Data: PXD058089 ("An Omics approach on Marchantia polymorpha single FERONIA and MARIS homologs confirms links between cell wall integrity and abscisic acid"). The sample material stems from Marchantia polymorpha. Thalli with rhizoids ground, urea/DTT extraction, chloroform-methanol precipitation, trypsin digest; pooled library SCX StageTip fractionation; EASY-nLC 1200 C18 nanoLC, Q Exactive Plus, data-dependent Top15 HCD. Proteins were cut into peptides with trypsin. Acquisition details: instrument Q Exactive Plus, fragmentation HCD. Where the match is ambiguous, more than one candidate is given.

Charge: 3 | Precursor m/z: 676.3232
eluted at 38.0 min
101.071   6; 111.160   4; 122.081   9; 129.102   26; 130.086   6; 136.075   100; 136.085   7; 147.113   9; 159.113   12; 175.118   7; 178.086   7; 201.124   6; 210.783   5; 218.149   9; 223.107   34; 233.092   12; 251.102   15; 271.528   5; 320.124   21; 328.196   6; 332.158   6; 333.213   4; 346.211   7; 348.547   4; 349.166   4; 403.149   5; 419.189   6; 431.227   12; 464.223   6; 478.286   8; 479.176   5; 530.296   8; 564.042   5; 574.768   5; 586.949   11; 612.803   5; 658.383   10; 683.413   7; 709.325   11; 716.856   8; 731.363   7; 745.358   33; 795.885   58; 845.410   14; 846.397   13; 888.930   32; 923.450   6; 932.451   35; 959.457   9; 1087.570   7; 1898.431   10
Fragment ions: y1 147.113; y2 218.149; y3 346.211; y6 731.363; y7 846.397; y9 1087.570; y12++ 716.856; y13++ 745.358; y14++ 795.885; y15++ 845.410; y16++ 888.930; y17++ 932.451; b2 251.102; y1-H2O 129.102; y1-NH3 130.086; y2-NH3 201.124; y3-H2O 328.196; y17-H2O++ 923.450; b2-H2O 233.092; b3-H2O 320.124; b4-H2O 419.189; a2 223.107; imm Q 101.071; imm Y 136.075
Best candidate: YSSVTGSEEKLDQQEQAK
Reliability: confident, 99%
Runners-up: none
Precursor mass error: -0.7 ppm; Bonds covered: 12 of 17; Order not fixed by the main ion series: S7-E9, K10-L11, Q13-E15